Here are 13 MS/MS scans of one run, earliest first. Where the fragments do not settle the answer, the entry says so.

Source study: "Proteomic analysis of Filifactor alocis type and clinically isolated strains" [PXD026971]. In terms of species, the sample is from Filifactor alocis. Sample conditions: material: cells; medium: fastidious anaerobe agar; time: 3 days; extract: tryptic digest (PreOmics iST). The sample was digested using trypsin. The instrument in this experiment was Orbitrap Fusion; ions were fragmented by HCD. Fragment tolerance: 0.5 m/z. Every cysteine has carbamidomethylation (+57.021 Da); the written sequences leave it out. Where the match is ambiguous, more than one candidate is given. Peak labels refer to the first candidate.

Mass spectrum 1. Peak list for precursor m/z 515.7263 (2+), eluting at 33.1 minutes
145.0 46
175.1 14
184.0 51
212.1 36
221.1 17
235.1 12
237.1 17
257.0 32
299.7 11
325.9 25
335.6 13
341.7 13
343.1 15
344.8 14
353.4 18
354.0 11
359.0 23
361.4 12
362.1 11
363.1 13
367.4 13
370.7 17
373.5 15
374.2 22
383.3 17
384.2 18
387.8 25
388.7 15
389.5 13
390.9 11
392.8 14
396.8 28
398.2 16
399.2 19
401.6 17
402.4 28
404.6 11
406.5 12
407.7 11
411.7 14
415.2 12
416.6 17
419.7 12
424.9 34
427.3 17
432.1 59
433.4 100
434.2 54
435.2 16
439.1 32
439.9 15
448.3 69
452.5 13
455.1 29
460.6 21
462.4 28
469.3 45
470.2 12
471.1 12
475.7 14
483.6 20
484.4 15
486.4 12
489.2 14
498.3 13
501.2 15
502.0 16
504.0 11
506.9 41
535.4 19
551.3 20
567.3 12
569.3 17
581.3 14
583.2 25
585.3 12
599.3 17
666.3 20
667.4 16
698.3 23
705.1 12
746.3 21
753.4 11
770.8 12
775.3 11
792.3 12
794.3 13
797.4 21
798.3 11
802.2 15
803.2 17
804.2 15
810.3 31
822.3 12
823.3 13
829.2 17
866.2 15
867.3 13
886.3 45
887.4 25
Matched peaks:
145.0	b2
184.0	b3-H2O
237.1	y2
448.3	y4
506.9	precursor-H2O^2+
583.2	b6
585.3	y5
698.3	y6
794.3	b8
886.3	y8
887.4	y8 isotope
Rank 1: GSGMIHPNM[Oxidation]A
P(correct): 80%
Also possible: GSGM[Oxidation]IHPNMA 20%
From protein: Arginine biosynthesis bifunctional protein ArgJ (argJ, D6GTX8)

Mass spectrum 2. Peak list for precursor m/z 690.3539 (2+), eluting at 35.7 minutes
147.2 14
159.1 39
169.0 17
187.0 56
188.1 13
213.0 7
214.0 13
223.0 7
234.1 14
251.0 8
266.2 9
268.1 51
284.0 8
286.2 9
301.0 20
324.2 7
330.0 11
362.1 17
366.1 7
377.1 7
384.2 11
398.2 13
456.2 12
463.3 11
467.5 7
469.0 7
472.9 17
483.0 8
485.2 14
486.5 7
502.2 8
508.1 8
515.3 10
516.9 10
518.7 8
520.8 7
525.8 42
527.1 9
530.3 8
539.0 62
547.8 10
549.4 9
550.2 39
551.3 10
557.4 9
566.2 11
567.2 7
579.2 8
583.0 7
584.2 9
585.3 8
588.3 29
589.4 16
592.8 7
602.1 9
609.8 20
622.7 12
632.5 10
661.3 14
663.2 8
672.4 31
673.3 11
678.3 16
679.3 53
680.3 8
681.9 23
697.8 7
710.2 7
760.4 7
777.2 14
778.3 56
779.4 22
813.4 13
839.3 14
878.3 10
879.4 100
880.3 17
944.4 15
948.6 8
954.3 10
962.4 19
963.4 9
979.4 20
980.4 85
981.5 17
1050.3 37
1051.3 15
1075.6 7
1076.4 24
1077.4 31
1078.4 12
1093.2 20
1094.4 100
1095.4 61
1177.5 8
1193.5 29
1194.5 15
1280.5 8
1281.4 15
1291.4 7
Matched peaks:
147.2	y1
159.1	a2
169.0	b2-H2O
187.0	b2
234.1	y2
268.1	b3-H2O
286.2	b3
362.1	y4
547.8	y11^2+
550.2	y6
551.3	y6 isotope
584.2	b6-H2O
679.3	y7
680.3	y7 isotope
760.4	y8-H2O
778.3	y8
779.4	y8 isotope
813.4	b8-NH3
879.4	y9
880.3	y9 isotope
962.4	y10-H2O
980.4	y10
981.5	y10 isotope
1075.6	b11
1076.4	y11-H2O
1094.4	y11
1095.4	y11 isotope
1193.5	y12
1194.5	y12 isotope
1280.5	y13
Rank 1: VSVNTTVQ[Deamidated]STGASK
P(correct): 95%
Chemical formula: C56H98N16O24
From protein: TRAP transporter solute receptor, TAXI family (HMPREF0389_00704, D6GPT1)

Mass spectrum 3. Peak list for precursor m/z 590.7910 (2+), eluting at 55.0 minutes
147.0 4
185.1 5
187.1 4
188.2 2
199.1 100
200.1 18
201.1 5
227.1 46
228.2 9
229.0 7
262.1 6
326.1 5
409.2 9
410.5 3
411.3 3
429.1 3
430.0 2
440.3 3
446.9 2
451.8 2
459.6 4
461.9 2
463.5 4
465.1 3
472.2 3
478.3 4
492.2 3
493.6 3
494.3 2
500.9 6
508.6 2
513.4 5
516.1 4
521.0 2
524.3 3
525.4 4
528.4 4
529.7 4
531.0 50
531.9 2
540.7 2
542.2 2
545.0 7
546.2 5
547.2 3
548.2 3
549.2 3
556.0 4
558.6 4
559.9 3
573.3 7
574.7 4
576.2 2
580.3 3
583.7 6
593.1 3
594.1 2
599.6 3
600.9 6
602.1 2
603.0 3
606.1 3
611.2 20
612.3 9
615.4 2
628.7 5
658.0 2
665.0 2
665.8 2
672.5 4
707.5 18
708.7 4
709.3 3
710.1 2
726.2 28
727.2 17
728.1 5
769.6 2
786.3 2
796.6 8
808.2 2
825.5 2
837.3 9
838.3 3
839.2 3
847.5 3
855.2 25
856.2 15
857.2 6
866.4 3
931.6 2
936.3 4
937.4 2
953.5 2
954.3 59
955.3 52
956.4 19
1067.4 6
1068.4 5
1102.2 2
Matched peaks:
147.0	y1
199.1	a2
227.1	b2
262.1	y2
409.2	y3
524.3	y4
611.2	y5
612.3	y5 isotope
726.2	y6
727.2	y6 isotope
837.3	y7-H2O
855.2	y7
856.2	y7 isotope
936.3	y8-H2O
954.3	y8
1067.4	y9
Rank 1: IIVEN[Deamidated]SDFDK
P(correct): 98%
Chemical formula: C52H81N11O20
From protein: Acetylornithine aminotransferase (argD, D6GTY0)

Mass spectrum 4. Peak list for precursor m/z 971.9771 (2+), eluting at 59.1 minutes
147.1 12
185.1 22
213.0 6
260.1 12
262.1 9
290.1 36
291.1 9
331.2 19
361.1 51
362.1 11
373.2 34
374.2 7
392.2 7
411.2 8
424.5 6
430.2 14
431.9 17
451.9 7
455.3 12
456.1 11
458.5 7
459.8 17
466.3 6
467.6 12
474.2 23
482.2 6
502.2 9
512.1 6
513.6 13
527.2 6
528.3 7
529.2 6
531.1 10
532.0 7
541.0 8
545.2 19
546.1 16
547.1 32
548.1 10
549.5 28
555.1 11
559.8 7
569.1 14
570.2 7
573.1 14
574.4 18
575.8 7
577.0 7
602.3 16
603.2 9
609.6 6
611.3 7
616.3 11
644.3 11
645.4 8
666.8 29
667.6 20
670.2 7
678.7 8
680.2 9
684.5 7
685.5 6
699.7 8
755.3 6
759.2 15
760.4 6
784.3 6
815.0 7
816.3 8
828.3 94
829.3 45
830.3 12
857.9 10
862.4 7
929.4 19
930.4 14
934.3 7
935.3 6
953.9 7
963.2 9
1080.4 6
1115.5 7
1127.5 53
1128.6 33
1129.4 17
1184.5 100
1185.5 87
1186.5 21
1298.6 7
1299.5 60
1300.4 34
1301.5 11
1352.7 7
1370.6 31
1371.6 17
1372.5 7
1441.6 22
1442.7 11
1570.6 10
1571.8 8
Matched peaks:
147.1	y1
185.1	a2
213.0	b2
260.1	y2
331.2	y3
373.2	b3
374.2	b3 isotope
430.2	y4
474.2	a4
502.2	b4
527.2	y5-H2O
528.3	y5-NH3
545.2	y5
555.1	b5-H2O
573.1	b5
602.3	y6
644.3	b6
759.2	b7
760.4	b7 isotope
816.3	b8
828.3	y8
829.3	y8 isotope
929.4	y9
930.4	y9 isotope
1115.5	b11
1127.5	y11
1128.6	y11 isotope
1184.5	y12
1185.5	y12 isotope
1299.5	y13
1300.4	y13 isotope
1352.7	y14-H2O
1370.6	y14
1371.6	y14 isotope
1441.6	y15
1442.7	y15 isotope
1570.6	y16
Rank 1: LVCEAAN[Deamidated]GPTTPEGDVALK
P(correct): 98%
Chemical formula: C82H135N21O31S
From protein: Glutamate dehydrogenase (gluD, D6GU59)

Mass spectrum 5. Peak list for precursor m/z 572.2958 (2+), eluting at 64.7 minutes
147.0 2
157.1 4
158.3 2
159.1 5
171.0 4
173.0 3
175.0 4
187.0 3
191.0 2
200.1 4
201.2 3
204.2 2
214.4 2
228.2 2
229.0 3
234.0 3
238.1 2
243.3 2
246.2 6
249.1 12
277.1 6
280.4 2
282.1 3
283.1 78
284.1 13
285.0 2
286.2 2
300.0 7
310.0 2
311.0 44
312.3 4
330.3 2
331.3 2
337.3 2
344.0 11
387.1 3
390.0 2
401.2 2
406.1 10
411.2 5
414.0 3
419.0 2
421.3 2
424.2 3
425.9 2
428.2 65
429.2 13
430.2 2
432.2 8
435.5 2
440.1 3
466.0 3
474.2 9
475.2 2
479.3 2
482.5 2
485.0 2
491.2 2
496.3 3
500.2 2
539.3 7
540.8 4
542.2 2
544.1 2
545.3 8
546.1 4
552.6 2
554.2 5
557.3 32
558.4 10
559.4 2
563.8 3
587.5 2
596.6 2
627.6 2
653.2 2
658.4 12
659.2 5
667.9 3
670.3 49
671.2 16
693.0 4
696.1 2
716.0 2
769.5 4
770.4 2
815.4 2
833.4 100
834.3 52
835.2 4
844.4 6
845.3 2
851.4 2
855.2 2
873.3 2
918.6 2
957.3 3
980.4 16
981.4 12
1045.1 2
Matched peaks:
157.1	y1-H2O
175.0	y1
283.1	a2
311.0	b2
411.2	y4-NH3
428.2	y4
429.2	y4 isotope
474.2	b3
475.2	b3 isotope
539.3	y5-H2O
557.3	y5
558.4	y5 isotope
670.3	y6
671.2	y6 isotope
815.4	y7-H2O
833.4	y7
834.3	y7 isotope
980.4	y8
981.4	y8 isotope
Rank 1: YFYIEPGVR
P(correct): 99%
Chemical formula: C56H78N12O14
From protein: Acetylornithine aminotransferase (argD, D6GTY0)
Peptide ends: one end was not made by the enzyme

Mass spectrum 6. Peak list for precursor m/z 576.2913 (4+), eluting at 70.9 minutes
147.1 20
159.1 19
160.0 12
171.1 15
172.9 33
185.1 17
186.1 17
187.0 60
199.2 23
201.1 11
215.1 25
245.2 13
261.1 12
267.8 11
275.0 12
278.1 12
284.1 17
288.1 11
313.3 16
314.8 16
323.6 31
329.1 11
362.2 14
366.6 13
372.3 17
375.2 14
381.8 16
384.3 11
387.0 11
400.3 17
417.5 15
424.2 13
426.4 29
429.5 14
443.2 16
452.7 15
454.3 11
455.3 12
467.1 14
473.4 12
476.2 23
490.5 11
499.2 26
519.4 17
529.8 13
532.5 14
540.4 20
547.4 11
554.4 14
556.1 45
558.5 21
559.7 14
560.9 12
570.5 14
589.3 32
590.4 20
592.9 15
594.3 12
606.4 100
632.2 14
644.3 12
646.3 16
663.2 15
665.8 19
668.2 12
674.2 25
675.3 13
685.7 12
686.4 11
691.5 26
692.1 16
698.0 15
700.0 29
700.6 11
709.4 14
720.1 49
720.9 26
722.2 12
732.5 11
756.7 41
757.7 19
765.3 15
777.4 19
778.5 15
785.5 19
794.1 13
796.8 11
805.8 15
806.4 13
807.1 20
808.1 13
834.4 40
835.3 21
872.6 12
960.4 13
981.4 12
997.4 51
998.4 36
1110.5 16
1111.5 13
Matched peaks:
147.1	y1
275.0	b2-H2O or y2
375.2	b7^2+
476.2	y4
556.1	y9^2+
589.3	y5
606.4	y10^2+
674.2	b6-H2O
675.3	b6-H2O isotope
691.5	y12^2+
720.1	y13^2+
777.4	y14^2+
805.8	y15^2+
834.4	y7
835.3	y7 isotope
960.4	b10-H2O
997.4	y8
998.4	y8 isotope
1110.5	y9
1111.5	y9 isotope
Rank 1: EYKGDVGN[Deamidated]GGLTLYNMLSNKK
P(correct): 90%
Chemical formula: C100H160N26O34S
From protein: Copper amine oxidase domain protein (HMPREF0389_01545, D6GTV6)

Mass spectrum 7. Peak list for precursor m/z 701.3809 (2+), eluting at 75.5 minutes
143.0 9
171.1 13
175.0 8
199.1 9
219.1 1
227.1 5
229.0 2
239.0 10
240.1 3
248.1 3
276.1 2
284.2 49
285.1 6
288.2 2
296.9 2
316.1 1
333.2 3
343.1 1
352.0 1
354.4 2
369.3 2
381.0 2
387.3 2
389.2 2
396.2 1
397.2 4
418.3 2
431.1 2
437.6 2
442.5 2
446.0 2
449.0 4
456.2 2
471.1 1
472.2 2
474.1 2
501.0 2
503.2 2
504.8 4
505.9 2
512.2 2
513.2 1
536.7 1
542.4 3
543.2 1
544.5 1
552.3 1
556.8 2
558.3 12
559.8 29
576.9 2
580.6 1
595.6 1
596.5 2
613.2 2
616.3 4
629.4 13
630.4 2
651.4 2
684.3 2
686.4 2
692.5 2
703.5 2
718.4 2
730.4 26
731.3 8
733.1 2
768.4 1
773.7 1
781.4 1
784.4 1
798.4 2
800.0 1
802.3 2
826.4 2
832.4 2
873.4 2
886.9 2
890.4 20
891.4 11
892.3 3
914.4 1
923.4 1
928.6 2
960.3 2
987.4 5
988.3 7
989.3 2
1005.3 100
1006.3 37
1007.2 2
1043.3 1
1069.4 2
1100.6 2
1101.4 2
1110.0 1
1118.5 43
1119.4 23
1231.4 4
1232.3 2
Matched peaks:
143.0	a2
171.1	b2
175.0	y1
284.2	b3
288.2	y2
387.3	y3
397.2	b4
558.3	y5
559.8	y10^2+
616.3	y11^2+
629.4	y6
630.4	y6 isotope
730.4	y7
731.3	y7 isotope
890.4	y8
891.4	y8 isotope
988.3	y9-NH3
989.3	y9-NH3 isotope
1005.3	y9
1006.3	y9 isotope
1100.6	y10-H2O
1101.4	y10-H2O isotope
1118.5	y10
1119.4	y10 isotope
Rank 1: GLILN[Deamidated]CTAGNVLR
P(correct): 99%
Chemical formula: C59H104N18O19S
From protein: Acetylornithine aminotransferase (argD, D6GTY0)

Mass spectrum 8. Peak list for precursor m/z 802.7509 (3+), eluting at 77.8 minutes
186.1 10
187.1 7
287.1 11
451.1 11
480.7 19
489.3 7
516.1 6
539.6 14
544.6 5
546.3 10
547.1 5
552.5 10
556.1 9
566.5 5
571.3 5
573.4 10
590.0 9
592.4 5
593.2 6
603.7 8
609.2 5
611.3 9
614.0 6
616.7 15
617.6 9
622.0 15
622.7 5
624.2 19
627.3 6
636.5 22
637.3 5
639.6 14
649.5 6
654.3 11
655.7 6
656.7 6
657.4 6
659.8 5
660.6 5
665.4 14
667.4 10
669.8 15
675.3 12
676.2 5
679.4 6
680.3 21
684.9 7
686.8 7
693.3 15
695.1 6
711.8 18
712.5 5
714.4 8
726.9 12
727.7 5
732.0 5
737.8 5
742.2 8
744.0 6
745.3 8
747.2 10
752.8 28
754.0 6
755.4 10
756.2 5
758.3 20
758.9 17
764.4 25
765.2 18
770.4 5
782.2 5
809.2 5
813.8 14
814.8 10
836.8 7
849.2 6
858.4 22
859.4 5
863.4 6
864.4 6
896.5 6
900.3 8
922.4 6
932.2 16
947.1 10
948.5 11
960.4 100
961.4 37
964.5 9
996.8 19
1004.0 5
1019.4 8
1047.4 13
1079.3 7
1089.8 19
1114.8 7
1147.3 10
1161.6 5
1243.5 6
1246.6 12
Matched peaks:
480.7	y10^2+
489.3	y5
546.3	y6
573.4	y12^2+
624.2	y13^2+
659.8	b13^2+
675.3	y7-H2O
676.2	y7-H2O isotope
680.3	y14^2+
693.3	y7
726.9	y22^3+
758.3	y16^2+
764.4	y8
858.4	y18^2+
863.4	y9
932.2	y19^2+
948.5	b9
960.4	y10
961.4	y10 isotope
996.8	y20^2+
1047.4	b10
1089.8	y22^2+
1147.3	y23^2+
1243.5	b12-H2O
1246.6	y13
Rank 1: LN[Deamidated]GEEM[Oxidation]SIGVITGKPVAFGGSLGR
P(correct): 95%
Chemical formula: C104H172N28O35S
From protein: Glutamate dehydrogenase (gluD, D6GU59)

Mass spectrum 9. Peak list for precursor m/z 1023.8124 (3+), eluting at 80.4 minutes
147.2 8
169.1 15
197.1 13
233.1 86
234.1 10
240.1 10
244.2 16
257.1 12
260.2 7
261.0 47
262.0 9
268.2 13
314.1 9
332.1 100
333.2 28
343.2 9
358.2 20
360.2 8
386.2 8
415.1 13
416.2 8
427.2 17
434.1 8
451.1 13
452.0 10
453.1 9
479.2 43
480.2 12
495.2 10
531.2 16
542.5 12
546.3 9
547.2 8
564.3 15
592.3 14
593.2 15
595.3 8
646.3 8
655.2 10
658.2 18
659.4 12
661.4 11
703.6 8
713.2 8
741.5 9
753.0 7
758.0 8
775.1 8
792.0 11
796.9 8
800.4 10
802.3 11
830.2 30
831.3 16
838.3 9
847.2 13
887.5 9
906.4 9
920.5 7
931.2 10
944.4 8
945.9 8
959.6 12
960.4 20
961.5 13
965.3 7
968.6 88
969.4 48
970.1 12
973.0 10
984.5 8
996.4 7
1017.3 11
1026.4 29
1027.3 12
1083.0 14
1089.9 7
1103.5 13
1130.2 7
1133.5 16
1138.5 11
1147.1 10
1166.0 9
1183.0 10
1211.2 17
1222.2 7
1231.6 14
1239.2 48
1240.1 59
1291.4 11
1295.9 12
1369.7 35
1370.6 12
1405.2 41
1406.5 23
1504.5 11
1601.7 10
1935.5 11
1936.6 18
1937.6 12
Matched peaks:
147.2	y1
233.1	a2
244.2	y2
261.0	b2
314.1	b3-H2O
332.1	b3
358.2	y3
451.1	a4
479.2	b4
480.2	b4 isotope
495.2	y4
592.3	b5
646.3	y11^2+ or y17^3+
658.2	y5
703.6	y12^2+
830.2	y7
831.3	y7 isotope
920.5	y16^2+
968.6	y17^2+
984.5	b19^2+
1026.4	y18^2+
1083.0	y19^2+
1103.5	y9
1133.5	b11
1147.1	y20^2+
1183.0	y21^2+
1211.2	y22^2+
1239.2	y23^2+
1291.4	y11
1295.9	y24^2+
1369.7	y25^2+
1405.2	y26^2+
1406.5	y12
1936.6	y17
1937.6	y17 isotope
Rank 1: M[Oxidation]IAFIGGAQIDPYGNVN[Deamidated]STCIGDYHNPK
P(correct): 60%
Also possible: M[Oxidation]IAFIGGAQIDPYGN[Deamidated]VNSTCIGDYHNPK 35%
From protein: Glutaconate CoA-transferase subunit B (gctB, D6GTN2)

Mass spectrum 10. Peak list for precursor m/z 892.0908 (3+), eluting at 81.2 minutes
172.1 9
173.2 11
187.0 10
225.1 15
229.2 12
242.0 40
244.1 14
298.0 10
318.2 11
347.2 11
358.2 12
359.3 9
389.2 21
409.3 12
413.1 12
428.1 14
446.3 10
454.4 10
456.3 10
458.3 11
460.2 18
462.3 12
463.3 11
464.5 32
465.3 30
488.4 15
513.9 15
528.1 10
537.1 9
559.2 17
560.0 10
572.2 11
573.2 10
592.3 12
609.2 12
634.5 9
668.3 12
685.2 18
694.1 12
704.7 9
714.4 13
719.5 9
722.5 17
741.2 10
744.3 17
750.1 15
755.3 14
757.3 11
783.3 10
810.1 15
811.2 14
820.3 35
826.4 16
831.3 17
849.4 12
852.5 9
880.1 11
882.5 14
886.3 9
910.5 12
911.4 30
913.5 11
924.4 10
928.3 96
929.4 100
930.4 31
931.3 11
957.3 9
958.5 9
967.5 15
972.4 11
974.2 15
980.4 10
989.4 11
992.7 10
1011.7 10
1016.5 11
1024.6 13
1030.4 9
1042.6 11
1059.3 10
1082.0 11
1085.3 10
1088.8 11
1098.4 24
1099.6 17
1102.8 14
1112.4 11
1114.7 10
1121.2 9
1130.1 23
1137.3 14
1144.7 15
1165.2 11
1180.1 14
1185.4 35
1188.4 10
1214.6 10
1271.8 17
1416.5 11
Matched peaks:
242.0	b2
244.1	y2
358.2	y3
389.2	b3
460.2	b4
464.5	y8^2+
559.2	b5
744.3	y6
820.3	y15-H2O^2+
831.3	y7
911.4	y8-NH3
928.3	y8
1016.5	b8
1098.4	y10
1112.4	b9-H2O
1185.4	y11
Rank 1: IQFAVYYMNQTESGLPSQEENPK with an M+1 precursor
P(correct): 99%
Chemical formula: C118H177N29O40S
From protein: TIGR01619 family protein (HMPREF0389_00222, D6GRL6)

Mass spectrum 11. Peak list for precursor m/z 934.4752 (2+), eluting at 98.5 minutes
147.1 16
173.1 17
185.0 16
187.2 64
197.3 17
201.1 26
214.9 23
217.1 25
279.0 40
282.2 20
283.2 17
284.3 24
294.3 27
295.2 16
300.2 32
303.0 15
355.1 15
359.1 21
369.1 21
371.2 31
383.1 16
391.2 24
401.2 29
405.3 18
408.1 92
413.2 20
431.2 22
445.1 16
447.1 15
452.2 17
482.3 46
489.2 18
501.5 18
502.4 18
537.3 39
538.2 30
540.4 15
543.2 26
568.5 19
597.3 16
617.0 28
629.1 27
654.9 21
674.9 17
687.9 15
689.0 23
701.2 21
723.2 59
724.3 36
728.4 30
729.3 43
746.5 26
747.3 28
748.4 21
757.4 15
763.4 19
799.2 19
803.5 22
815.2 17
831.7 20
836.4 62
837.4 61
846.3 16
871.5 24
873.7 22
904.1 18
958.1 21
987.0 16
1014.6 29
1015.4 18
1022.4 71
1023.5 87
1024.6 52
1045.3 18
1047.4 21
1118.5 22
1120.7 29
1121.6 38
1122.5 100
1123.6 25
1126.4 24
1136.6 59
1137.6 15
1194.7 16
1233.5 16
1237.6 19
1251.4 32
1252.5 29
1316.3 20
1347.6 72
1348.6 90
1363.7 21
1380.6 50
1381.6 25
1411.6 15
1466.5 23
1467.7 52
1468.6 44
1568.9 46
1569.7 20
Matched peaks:
147.1	y1
187.2	b2
282.2	b3-H2O
294.3	y2
300.2	b3
401.2	b4
405.3	y3-H2O
728.4	b7-H2O
746.5	b7
1023.5	y8
1024.6	y8 isotope
1122.5	y9
1123.6	y9 isotope
1251.4	y10
1252.5	y10 isotope
1380.6	y11
1381.6	y11 isotope
1467.7	y12
1468.6	y12 isotope
1568.9	y13
1569.7	y13 isotope
Rank 1: VSLTSEEVSVIWN[Deamidated]EFK
P(correct): 55%

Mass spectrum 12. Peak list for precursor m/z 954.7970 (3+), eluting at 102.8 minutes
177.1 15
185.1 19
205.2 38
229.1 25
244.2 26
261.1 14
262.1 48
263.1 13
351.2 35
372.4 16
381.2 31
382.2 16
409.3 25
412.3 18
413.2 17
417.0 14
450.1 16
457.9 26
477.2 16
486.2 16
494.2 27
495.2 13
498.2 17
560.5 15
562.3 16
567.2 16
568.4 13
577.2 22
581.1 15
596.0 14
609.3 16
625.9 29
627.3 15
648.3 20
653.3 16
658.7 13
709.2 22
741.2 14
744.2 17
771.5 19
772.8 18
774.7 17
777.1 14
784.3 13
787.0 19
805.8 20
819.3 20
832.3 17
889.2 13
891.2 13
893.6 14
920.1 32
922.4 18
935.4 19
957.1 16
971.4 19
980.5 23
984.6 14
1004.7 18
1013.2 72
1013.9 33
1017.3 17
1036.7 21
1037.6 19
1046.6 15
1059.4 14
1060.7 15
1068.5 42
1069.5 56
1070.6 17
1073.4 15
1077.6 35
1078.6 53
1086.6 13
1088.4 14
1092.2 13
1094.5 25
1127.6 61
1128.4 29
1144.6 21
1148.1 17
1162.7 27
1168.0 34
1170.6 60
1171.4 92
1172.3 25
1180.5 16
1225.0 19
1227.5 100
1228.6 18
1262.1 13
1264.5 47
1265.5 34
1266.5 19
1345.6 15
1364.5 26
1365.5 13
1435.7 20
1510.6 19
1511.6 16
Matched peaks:
177.1	a2
205.2	b2 or b4^2+
244.2	b3-H2O
262.1	b3
351.2	y3
381.2	a4
409.3	b4
609.3	b6
893.6	y8
920.1	y16^2+
980.5	y9
984.6	y17^2+
1013.2	y18^2+
1077.6	y19^2+
1127.6	y10
1170.6	y21^2+
1227.5	y22^2+
1264.5	y11
1265.5	y11 isotope
Rank 1: GFGFISVEGENDVFVHFSAIQTEGFK with an M+1 precursor
P(correct): 85%
Chemical formula: C133H189N31O40
From protein: Cold shock protein CspA (cspA, D6GPI2)

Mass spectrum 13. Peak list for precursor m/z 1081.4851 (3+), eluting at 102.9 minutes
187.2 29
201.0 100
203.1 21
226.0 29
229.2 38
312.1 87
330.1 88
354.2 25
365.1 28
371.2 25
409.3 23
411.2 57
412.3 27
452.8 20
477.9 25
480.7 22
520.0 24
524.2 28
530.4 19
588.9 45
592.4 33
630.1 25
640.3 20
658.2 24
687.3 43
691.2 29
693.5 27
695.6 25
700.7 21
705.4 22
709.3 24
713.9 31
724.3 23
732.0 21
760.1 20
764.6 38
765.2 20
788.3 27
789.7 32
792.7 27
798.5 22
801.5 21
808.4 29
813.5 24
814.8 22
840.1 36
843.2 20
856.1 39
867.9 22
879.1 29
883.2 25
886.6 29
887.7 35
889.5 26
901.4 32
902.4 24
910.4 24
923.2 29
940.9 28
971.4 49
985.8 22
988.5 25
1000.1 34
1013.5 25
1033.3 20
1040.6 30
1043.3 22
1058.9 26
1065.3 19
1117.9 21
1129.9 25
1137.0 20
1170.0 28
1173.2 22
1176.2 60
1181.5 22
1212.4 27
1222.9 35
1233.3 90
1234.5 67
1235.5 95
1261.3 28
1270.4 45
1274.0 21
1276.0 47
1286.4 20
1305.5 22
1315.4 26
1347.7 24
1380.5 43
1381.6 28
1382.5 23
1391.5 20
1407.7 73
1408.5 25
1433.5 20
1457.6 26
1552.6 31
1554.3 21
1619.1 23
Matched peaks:
201.0	a2
229.2	b2
312.1	b3-H2O
330.1	b3
409.3	y3
524.2	y4
588.9	y9^2+
592.4	b5
687.3	y5
705.4	b6
788.3	y6
801.5	b14-H2O^2+
808.4	y21^3+
901.4	y7
1043.3	y27^3+
1176.2	y9
1212.4	y21^2+
1233.3	y10
1234.5	y10 isotope
1380.5	y11
1381.6	y11 isotope
1391.5	b12
1407.7	y24^2+
1433.5	y12-H2O
1457.6	y25^2+
1552.6	y13
Rank 1: DITVYLDFHDGN[Deamidated]NNATAFGCDLTYDYVK
P(correct): 40%
Also possible: DITVYLDFHDGNNNATAFGCDLTYDYVK with an M+1 precursor 25%; DITVYLDFHDGNN[Deamidated]NATAFGCDLTYDYVK 15%; DITVYLDFHDGNNN[Deamidated]ATAFGCDLTYDYVK 15%
From protein: Arginine biosynthesis bifunctional protein ArgJ (argJ, D6GTX8)